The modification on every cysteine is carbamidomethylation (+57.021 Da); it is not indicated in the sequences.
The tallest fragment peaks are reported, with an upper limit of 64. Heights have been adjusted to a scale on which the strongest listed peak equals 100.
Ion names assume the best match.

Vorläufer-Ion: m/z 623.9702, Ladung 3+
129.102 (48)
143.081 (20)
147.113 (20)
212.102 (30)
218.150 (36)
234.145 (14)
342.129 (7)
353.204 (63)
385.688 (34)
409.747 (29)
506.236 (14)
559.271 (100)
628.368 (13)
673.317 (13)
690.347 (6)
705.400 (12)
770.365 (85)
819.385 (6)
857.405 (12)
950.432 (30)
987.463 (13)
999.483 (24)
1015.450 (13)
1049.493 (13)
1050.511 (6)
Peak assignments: y1 147.113 | y2 218.150 | y5 559.271 | y6 673.317 | y7 770.365 | y7^2 385.688 | b2 143.081 | b10 999.483 | y1-H2O 129.102 | int. PN 212.102 | int. PED 342.129
Peptide call: AAVSFHGTLDTPNPEDAK
Confidence: probable, 90%
Next best: none
Mods: none | Theoretical neutral mass: 1868.8905 Da | Bonds covered: 7 of 17 | Protein: Dienelactone hydrolase family protein (PP_4178, Q88FC0) | Protein positions: 141-158 | Precursor neutral mass: 1868.889 Da

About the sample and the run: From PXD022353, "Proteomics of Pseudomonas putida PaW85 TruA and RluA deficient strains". The material is from Pseudomonas putida KT2440. Sample conditions: strain: PaW85 (KT2440 isogenic); material: whole cells; genotype: rluA deletion; medium: M9 glucose + casamino acids; time: mid-log phase. Proteins were cut into peptides with trypsin. The instrument used was LTQ Orbitrap XL.